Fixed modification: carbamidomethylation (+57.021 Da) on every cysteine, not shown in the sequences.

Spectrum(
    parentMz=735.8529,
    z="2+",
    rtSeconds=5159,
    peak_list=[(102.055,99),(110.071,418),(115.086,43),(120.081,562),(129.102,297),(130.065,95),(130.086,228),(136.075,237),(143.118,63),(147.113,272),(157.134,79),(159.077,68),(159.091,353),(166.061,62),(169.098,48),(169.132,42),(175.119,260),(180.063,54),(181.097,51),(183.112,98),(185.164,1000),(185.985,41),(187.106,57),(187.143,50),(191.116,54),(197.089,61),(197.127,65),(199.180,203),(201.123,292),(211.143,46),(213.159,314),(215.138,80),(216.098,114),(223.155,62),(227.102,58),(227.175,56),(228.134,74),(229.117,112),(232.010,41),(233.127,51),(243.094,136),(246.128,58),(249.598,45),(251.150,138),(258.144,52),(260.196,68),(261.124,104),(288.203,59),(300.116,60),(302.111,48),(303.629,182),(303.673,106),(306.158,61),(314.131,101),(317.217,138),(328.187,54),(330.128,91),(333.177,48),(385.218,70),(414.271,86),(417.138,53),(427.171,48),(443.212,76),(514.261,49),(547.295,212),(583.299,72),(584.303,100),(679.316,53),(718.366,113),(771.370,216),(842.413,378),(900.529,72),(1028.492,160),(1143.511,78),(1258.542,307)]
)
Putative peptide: IVDDWAND[-18.0106]GWGLK
Confidence: 85%
Close rivals: other - 15%
Modifications: dehydration on D8 | Formula: C68H95N17O20 | Mass error: -1.8 ppm | Bonds covered: 9 of 12 | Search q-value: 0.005 | Protein match: Calnexin (CANX, P27824) | Position in protein: 446-458 | Observed mass: 1469.691 Da | Residues whose order the peaks leave open: N7-W10
Fragment assignments:
147.113  y(1)+
260.196  y(2)+
317.217  y(3)+
771.370  y(7)+
842.413  y(8)+
1028.492  y(9)+
1143.511  y(10)+
1258.542  y(11)+
679.316  y(12)++
213.159  b(2)+
328.187  b(3)+
443.212  b(4)+
129.102  y(1)-H2O+
130.086  y(1)-NH3+
185.164  a(2)+
330.128  int. VDD
417.138  int. DDW
159.091  immonium W

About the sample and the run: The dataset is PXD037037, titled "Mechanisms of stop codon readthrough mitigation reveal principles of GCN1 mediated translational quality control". Organisms in this study: Caenorhabditis elegans and Homo sapiens. Enzyme used for proteolysis: trypsin. The fragmentation method was HCD, and the measurements were made on Q Exactive HF.